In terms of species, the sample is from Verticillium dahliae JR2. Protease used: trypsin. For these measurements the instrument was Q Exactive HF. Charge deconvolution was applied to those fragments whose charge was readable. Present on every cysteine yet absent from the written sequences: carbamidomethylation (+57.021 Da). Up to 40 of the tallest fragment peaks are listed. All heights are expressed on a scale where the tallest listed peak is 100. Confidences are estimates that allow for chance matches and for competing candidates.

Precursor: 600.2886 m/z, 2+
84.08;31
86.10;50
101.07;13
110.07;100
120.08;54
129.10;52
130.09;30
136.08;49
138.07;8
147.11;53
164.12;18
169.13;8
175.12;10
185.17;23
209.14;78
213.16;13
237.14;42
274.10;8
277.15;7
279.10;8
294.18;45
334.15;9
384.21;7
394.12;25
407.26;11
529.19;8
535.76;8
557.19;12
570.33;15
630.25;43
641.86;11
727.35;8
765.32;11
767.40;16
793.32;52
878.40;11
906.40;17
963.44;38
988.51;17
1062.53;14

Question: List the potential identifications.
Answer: HVDYDYLFK
Match probability: 99%

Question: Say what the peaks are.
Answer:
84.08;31 imm K-NH3
86.10;50 imm L/I
101.07;13 none
110.07;100 imm H
120.08;54 imm F
129.10;52 y1-H2O+
130.09;30 y1-NH3+
136.08;49 imm Y
138.07;8 none
147.11;53 y1+
164.12;18 none
169.13;8 none
175.12;10 none
185.17;23 none
209.14;78 a2+
213.16;13 none
237.14;42 b2+
274.10;8 none
277.15;7 y2-NH3+
279.10;8 int DY
294.18;45 y2+
334.15;9 b3-H2O+
384.21;7 none
394.12;25 int DYD
407.26;11 y3+
529.19;8 none
535.76;8 none
557.19;12 int DYDY
570.33;15 y4+
630.25;43 b5+
641.86;11 none
727.35;8 none
765.32;11 a6+
767.40;16 none
793.32;52 b6+
878.40;11 none
906.40;17 b7+
963.44;38 y7+
988.51;17 none
1062.53;14 y8+